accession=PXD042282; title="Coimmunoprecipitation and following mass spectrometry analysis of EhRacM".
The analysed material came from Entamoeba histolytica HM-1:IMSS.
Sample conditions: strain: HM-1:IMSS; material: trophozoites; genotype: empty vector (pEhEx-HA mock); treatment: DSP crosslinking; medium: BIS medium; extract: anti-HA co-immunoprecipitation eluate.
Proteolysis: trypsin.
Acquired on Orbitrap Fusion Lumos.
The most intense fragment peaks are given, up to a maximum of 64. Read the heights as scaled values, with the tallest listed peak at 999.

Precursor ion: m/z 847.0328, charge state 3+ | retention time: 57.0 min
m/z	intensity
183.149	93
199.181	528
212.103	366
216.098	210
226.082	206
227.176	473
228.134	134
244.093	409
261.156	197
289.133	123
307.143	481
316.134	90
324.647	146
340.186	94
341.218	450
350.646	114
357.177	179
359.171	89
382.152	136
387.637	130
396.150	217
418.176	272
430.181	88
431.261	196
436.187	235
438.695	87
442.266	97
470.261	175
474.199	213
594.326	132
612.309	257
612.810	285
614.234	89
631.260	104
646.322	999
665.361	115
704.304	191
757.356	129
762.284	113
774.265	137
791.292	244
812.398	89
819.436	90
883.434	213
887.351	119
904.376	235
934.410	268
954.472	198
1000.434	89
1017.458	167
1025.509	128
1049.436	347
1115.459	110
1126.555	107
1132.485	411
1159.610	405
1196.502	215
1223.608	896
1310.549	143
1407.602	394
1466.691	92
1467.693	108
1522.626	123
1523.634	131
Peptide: C(cam)KNNNC(cam)IIDPNFDC(cam)QPIEC(cam)K
Certainty: very strong
Alternatives: none in contention
Mods: carbamidomethylation on C1, carbamidomethylation on C6, carbamidomethylation on C14 and carbamidomethylation on C19
Molecular formula: C103H163N31O36S4
Bond coverage: 13 of 19
Stretches of unproven order: C1-K2, C14-Q15, P16-I17, C19-K20
Explained peaks: 212.103 -> internal PN, 289.133 -> b2, 307.143 -> y2, 316.134 -> b5++, 340.186 -> internal PIE, 359.171 -> internal PNF, 387.637 -> b6-NH3++, 396.150 -> b6++, 418.176 -> y3-H2O, 436.187 -> y3, 474.199 -> internal DPNF, 614.234 -> b5-NH3, 631.260 -> b5, 646.322 -> y5, 704.304 -> y11++, 757.356 -> y6-NH3, 762.284 -> internal PNFDC(cam)Q, 774.265 -> b6-NH3, 791.292 -> b6, 887.351 -> b7-NH3, 904.376 -> b7, 934.410 -> y7, 1000.434 -> b8-NH3, 1017.458 -> b8, 1049.436 -> y8, 1115.459 -> b9-NH3, 1132.485 -> b9, 1196.502 -> y9, 1310.549 -> y10, 1407.602 -> y11, 1522.626 -> y12, 1523.634 -> y12 13C
Probable co-eluting peptide: ILNEPTAAAM(ox)AYGLNK (2+), giving 227.176 -> b2, 261.156 -> y2, 341.218 -> b3, 431.261 -> y4, 470.261 -> b4, 594.326 -> y5, 665.361 -> y6, 812.398 -> y7, 883.434 -> y8, 954.472 -> y9, 1025.509 -> y10, 1126.555 -> y11, 1223.608 -> y12, 1466.691 -> y14